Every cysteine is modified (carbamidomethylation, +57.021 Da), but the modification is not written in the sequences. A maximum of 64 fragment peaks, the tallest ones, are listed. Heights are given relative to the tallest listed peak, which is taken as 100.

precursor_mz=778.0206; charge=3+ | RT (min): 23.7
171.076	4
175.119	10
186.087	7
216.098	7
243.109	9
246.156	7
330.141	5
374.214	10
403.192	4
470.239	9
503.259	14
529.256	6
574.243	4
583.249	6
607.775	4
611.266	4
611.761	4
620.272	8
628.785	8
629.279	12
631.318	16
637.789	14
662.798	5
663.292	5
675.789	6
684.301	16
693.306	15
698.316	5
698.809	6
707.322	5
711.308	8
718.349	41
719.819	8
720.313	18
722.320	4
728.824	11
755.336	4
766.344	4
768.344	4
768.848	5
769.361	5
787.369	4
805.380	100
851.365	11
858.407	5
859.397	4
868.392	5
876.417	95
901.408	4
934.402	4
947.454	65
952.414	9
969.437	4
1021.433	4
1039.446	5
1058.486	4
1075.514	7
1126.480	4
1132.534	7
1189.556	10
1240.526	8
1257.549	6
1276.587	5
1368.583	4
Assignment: QSGTR(+0.98)HAETSSGGQAASSQEQAR
Confidence in the match: 99%
PTMs: citrullination on R5
Chemical formula: C89H146N34O40
Theoretical neutral mass: 2331.0436 Da
Share of listed intensity explained: 82%
Neutral mass: 2331.040 Da
Peak identities: 805.380 (y7), 876.417 (y8), 947.454 (y9), 718.349 (y6), 720.313 (b15-NH3++), 631.318 (y5), 684.301 (b14-H2O++), 693.306 (b14++), 503.259 (y4), 629.279 (b13++), 728.824 (b15++), 374.214 (y3), 175.119 (y1), 1189.556 (y12), 952.414 (b9-NH3), 243.109 (internal GGQ), 620.272 (b13-H2O++), 719.819 (b15-H2O++), 1240.526 (b13-NH3), 246.156 (y2), 1075.514 (y10), 186.087 (internal GQ), 1132.534 (y11), 216.098 (b2), 1257.549 (b13), 529.256 (y10-H2O++), 330.141 (internal SGGQ), 1276.587 (y13), 858.407 (y8-H2O), 1039.446 (b10-NH3), 868.392 (b8), 969.437 (b9), 901.408 (y18++), 1058.486 (y10-NH3), 722.320 (b7-NH3), 403.192 (y7++), 859.397 (y8-NH3), 1126.480 (b11-NH3), 755.336 (b16-H2O++), 787.369 (y7-H2O), 1368.583 (b14-NH3)

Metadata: Taxonomy: Homo sapiens. Sample details: material: reconstructed human epidermis. enzyme=trypsin. The peptides were measured on Q Exactive HF.